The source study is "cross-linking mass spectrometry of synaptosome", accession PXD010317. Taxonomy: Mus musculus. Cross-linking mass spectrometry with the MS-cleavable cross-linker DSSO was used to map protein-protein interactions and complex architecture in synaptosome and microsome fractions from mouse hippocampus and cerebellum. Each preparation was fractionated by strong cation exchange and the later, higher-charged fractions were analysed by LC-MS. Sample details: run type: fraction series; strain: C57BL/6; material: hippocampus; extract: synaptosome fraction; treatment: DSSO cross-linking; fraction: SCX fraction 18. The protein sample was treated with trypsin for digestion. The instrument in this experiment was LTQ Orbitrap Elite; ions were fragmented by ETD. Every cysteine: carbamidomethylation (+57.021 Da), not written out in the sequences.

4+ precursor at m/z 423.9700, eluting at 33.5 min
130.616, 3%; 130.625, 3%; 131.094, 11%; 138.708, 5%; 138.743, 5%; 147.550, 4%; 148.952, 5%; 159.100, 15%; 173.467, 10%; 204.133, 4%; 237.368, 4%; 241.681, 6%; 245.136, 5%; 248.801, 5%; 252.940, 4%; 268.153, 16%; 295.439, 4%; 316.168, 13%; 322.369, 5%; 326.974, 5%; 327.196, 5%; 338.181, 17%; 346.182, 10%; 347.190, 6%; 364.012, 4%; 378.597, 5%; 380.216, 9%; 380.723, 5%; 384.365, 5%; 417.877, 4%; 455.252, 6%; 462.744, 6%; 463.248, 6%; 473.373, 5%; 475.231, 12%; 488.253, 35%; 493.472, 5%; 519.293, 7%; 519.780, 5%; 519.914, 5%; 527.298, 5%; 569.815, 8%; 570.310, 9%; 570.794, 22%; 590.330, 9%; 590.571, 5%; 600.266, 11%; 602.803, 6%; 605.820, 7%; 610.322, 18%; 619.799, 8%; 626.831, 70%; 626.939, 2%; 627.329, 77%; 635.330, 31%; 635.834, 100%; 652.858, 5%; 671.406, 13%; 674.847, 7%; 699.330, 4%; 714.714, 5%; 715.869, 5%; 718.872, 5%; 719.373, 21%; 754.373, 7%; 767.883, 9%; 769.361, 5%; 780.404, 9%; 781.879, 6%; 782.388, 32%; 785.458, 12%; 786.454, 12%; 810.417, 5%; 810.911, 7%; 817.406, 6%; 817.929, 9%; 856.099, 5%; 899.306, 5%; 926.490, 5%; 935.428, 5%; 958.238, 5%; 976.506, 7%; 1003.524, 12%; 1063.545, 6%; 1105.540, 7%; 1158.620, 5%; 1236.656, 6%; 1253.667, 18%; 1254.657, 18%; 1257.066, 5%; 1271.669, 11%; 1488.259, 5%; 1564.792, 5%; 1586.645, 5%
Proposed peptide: LQM[Oxidation]AIEESKRETGGK (high, 98%)
Mods: oxidation on M3; Molecular formula: C69H121N21O26S; Precursor error: -0.2 ppm; Matched intensity: 21%; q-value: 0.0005; From protein: Epsin-1 (Epn1, Q80VP1); Observed mass: 1691.851 Da; Order not shown by the fragments: L1-I5, E7-S8
Peaks accounted for:
z9^2: 488.25
c14^2: 782.39
c6: 719.37
c10^2: 610.32
z6^2: 316.17
z5: 475.23
z1: 131.09
z4: 346.18
z7^2: 380.22
c5: 590.33
c11^2: 674.85
z9+H: 976.51
z10+H: 1105.54
c9: 1063.55
z4+H: 347.19
z3: 245.14
y2: 204.13